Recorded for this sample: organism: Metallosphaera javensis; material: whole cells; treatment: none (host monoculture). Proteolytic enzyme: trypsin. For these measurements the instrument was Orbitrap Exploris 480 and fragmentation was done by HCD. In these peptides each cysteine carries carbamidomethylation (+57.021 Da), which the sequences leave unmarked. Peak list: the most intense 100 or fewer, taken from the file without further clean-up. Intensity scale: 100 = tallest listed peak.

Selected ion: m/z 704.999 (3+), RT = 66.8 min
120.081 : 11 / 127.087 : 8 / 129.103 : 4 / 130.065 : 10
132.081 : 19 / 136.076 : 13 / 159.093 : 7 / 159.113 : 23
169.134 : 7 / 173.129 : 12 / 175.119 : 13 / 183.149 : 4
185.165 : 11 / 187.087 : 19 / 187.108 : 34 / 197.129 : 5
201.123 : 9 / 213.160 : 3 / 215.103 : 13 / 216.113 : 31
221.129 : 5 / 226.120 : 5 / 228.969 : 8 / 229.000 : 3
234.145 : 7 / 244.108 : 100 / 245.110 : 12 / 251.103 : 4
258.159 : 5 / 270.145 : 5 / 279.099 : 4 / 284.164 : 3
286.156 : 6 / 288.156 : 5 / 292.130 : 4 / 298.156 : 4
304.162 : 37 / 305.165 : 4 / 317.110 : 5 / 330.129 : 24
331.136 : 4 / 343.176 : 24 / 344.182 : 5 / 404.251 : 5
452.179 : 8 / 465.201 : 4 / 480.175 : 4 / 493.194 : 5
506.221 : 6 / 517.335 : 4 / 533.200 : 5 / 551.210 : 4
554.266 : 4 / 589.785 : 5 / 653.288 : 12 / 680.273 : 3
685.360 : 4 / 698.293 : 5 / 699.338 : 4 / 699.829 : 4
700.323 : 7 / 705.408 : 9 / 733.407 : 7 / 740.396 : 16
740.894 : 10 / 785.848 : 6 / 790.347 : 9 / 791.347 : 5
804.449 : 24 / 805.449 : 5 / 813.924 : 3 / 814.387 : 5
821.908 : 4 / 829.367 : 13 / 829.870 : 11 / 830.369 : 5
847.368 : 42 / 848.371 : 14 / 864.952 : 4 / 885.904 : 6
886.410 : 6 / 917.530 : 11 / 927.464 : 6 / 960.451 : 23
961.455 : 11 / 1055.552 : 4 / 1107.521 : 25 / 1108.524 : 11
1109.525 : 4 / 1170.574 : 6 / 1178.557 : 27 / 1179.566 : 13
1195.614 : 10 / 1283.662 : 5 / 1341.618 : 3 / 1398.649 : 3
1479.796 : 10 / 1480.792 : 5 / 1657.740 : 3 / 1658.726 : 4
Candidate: GWVVSGEGYAFLGHFSDER
Match probability: 99%
Not ruled out: nothing close
PTMs: none
Monoisotopic mass: 2111.9701 Da
Matched intensity: 57%
Bond coverage: 13 of 18
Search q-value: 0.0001
Ion assignments: 244.108 is b2; 847.368 is y7; 304.162 is y2; 187.108 is internal-VS; 216.113 is a2; 1178.557 is y10; 1107.521 is y9; 343.176 is b3; 159.113 is internal-VS-28; 960.451 is y8; 848.371 is y7 13C; 175.119 is y1; 1179.566 is y10 13C; 136.076 is imm(Y); 829.367 is y7-18; 245.110 is b2 13C; 653.288 is y5; 961.455 is y8 13C; 1108.524 is y9 13C; 120.081 is imm(F); 790.347 is y6; 159.093 is imm(W); 506.221 is y4; 286.156 is internal-WV; 886.410 is y16(2+) 13C; 885.904 is y16(2+); 830.369 is y7-18 13C; 589.785 is y10(2+); 258.159 is internal-WV-28; 791.347 is y6 13C; 344.182 is b3 13C; 554.266 is y9(2+); 292.130 is internal-GYA; 699.829 is y12(2+); 305.165 is y2 13C; 1109.525 is y9 13C2; 1398.649 is y12; 1341.618 is y11
Further peaks fit a co-eluting peptide: DVDYIASELGISK, charge 2, m/z 705.36; its peaks: 215.103 is b2; 234.145 is y2; 330.129 is b3; 404.251 is y4; 493.194 is b4; 517.335 is y5; 733.407 is y7; 804.449 is y8; 917.530 is y9; 1195.614 is y11